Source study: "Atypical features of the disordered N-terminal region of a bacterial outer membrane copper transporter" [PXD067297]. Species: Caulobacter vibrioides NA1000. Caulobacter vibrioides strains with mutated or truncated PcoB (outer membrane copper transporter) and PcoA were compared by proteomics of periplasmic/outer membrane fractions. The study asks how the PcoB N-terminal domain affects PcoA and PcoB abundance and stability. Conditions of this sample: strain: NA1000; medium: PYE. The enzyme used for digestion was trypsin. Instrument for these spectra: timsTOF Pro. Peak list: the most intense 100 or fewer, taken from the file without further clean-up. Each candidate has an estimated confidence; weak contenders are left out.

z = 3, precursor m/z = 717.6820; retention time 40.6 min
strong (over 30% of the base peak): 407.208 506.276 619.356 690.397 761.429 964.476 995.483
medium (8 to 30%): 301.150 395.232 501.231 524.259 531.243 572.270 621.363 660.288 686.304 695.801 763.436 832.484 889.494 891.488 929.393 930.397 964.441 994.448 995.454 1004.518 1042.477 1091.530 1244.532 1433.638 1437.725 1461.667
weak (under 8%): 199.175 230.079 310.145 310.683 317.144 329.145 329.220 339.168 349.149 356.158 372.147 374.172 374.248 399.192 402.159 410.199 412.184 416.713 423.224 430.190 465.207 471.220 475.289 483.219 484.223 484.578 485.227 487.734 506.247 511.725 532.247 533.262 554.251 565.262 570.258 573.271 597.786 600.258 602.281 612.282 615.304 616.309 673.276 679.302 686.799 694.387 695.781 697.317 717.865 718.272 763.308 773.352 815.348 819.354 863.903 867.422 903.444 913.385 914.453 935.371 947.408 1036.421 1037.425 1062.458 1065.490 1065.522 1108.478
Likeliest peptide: DGGVTAANSSSISDGAAALVMTR - 0.99
Monoisotopic mass: 2150.0274 Da
Error: -1.5 ppm
Matched intensity: 50%
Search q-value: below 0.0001
Organism: Caulobacter vibrioides
Order taken from the database: D1-G3, M21-R23
Peak identities:
| m/z | ion |
|---|---|
| 230.079 | b3 |
| 301.150 | a4 |
| 329.145 | b4 |
| 407.208 | y3 |
| 412.184 | b5-18 |
| 430.190 | b5 |
| 483.219 | b6-18 |
| 501.231 | b6 |
| 506.276 | y4 |
| 554.251 | b7-18 |
| 572.270 | b7 |
| 573.271 | b7 iso1 |
| 619.356 | y5 |
| 686.304 | b8 |
| 690.397 | y6 |
| 761.429 | y7 |
| 773.352 | b9 |
| 832.484 | y8 |
| 889.494 | y9 |
| 903.444 | y19-17^2 |
| 929.393 | b11-18 |
| 930.397 | b11-18 iso1 |
| 947.408 | b11 |
| 1004.518 | y10 |
| 1042.477 | b12-18 |
| 1091.530 | y11 |
| 1244.532 | b14-18 |
| 1461.667 | b17 |